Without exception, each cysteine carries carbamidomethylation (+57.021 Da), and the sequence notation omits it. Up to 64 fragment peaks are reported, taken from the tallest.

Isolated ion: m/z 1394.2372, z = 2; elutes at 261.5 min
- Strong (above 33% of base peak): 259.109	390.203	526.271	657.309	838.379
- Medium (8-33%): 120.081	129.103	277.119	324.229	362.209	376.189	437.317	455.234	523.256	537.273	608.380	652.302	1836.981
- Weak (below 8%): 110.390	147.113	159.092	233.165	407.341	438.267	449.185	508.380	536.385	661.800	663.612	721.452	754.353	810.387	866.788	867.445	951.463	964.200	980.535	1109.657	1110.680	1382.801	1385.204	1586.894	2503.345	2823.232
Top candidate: [+42.0106]-SFIFDWIYSGFSSVLQFLGLYKK (prob. 0.99)
Calculated mass: 2786.4360 Da | Intensity explained: 68% | Protein: Small COPII coat GTPase SAR1B (SAR1B, Q9Y6B6) | Position in protein: 2-24 | Organism: Homo sapiens | Observed mass: 2786.460 Da | Order taken from the database: S1-F2, Y8-S9, G10-F11, S12-V14, L15-F17, G19-L20, Y21-K22
Matched peaks: y(1) (147.113), y(3) (438.267), y(5) (608.380), y(6) (721.452), y(9) (1109.657), y(12) (1382.801), y(14) (1586.894), y(16) (1836.981), b(2) (277.119), b(3) (390.203), b(4) (537.273), b(5) (652.302), b(6) (838.379), b(7) (951.463), y(1)-H2O (129.103), b(2)-H2O (259.109), a(3) (362.209), a(6) (810.387), precursor-H2O 2+ (1385.204), int. IFD (376.189), int. FDW (449.185), int. FIFD (523.256), imm(F) (120.081), imm(W) (159.092)

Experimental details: Material from Homo sapiens was analysed. Sample conditions: material: cell line; strain: OVCA433. Protein digestion was performed with trypsin. Acquired with HCD fragmentation.